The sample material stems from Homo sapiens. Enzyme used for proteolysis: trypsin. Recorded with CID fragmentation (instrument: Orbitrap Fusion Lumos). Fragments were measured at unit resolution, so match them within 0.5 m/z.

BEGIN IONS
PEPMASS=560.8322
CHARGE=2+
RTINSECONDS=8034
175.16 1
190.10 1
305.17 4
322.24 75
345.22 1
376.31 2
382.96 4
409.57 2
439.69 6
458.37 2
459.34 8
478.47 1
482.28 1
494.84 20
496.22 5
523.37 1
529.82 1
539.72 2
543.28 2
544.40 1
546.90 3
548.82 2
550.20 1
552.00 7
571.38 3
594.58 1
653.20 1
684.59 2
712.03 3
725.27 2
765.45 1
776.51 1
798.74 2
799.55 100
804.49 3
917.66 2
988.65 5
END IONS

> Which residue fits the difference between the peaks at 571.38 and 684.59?
Between the peaks lies a gap of 113.21, matching leucine or isoleucine (L/I), for which the residue mass is 113.08.

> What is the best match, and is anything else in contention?
(tmt)-DLIIDFR - high, 98%

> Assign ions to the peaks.
y1 = 175.16 | y2-NH3 = 305.17 | y2 = 322.24 | prec-H2O++ = 552.00 | b3 = 571.38 | b4 = 684.59 | b5 = 799.55

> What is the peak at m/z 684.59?
m/z 684.59 corresponds to b4, i.e. the first 4 residues (DLII), charge 1+.